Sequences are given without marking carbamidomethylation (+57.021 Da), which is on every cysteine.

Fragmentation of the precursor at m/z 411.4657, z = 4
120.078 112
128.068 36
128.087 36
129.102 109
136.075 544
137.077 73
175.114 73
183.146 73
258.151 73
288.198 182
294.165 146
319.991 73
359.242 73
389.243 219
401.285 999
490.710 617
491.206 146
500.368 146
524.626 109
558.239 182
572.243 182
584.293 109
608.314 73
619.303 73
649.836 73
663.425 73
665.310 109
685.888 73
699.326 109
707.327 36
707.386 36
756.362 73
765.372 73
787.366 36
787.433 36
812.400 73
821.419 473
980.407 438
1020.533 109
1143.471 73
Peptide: RHNQEEADYVIIR 90%
Mass error: +6.9 ppm
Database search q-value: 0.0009
Measured neutral mass: 1641.834 Da
Order taken from the database: R1-H2, N3-E5, E6-D8, I12-R13
Labelled peaks: 288.198 is y2+, 401.285 is y3+, 663.425 is y5+, 294.165 is b2+, 665.310 is b5+, 980.407 is b8+, 490.710 is b8++, 1143.471 is b9+, 572.243 is b9++, 136.075 is imm(Y), 137.077 is imm(Y) 13C

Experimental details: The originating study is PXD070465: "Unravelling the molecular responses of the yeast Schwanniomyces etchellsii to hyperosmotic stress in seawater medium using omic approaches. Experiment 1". Enzymatic digestion was performed using trypsin. Acquired on TripleTOF 6600+.